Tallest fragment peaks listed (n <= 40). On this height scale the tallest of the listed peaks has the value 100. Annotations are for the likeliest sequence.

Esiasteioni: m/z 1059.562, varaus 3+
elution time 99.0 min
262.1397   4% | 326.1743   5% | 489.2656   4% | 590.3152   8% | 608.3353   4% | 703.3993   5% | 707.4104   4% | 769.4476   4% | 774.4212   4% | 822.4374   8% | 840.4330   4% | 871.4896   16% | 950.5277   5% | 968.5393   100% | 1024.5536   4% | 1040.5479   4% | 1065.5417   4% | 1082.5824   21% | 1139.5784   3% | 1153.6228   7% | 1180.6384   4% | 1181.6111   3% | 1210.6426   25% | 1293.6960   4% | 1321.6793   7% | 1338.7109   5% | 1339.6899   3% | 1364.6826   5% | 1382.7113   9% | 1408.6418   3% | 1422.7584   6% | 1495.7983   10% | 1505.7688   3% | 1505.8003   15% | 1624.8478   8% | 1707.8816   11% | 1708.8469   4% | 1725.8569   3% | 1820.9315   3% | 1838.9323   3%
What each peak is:
  262.1397 y_2+
  489.2656 y_5+
  590.3152 y_6+
  703.3993 y_7+
  774.4212 b_7+
  871.4896 y_9+
  950.5277 y_10-H2O+
  968.5393 y_10+
  1024.5536 b_9+
  1082.5824 y_11+
  1153.6228 y_12+
  1210.6426 y_13+
  1321.6793 y_14-NH3+
  1338.7109 y_14+
  1382.7113 b_13+
  1495.7983 b_14+
  1624.8478 b_15+
  1707.8816 b_16-H2O+
  1708.8469 b_16-NH3+
Proposed sequence: AMPTFLILHN(+0.98)GSVIETIQGANPPALTGAVDK
Match probability: 95%
Modifications: deamidation on N10 | Molecular formula: C142H230N36O44S | Theoretical neutral mass: 3175.6587 Da | Backbone bonds with an ion: 15 of 30 | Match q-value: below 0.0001 | Measured neutral mass: 3175.664 Da | Residues the ladder does not order: A1-I7, L8-H9, N10-V13, T16-I17, P23-A24, G27-V29, D30-K31

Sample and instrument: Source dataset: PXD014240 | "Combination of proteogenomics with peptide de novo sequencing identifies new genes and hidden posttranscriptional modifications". Source organism: Sordaria macrospora. Digestion protease: trypsin.